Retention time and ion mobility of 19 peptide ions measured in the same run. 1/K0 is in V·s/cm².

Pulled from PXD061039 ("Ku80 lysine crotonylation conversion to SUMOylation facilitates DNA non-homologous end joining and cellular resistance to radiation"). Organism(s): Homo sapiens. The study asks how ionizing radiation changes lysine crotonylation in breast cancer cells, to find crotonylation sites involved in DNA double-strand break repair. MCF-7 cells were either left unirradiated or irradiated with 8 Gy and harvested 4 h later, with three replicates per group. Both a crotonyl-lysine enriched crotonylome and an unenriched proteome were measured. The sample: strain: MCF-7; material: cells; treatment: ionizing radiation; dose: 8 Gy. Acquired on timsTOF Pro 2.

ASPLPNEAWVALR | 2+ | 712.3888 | 53.1 min | 1.003
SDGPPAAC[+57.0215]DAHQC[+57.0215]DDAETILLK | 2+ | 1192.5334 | 33.0 min | 1.251
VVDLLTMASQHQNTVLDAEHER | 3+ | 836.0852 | 47.5 min | 1.055
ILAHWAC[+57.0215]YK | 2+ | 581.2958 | 17.9 min | 0.936
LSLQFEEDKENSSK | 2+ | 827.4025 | 20.5 min | 1.096
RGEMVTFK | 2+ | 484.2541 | 8.0 min | 0.829
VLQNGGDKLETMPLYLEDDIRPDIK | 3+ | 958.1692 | 60.9 min | 1.193
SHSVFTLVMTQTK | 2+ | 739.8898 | 36.0 min | 1.029
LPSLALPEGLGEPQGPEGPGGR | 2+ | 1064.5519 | 61.6 min | 1.203
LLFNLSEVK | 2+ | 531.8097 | 52.6 min | 0.876
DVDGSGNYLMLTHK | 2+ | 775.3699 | 29.9 min | 1.074
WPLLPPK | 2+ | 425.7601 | 39.2 min | 0.779
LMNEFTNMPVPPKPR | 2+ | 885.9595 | 39.6 min | 1.126
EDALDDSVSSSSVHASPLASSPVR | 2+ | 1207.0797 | 37.2 min | 1.278
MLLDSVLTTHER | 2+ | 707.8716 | 41.8 min | 1.053
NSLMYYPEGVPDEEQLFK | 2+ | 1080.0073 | 66.6 min | 1.223
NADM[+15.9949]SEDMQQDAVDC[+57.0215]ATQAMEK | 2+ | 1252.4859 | 40.2 min | 1.301
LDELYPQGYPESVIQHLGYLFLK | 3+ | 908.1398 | 85.9 min | 1.021
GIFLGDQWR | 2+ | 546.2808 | 45.2 min | 0.891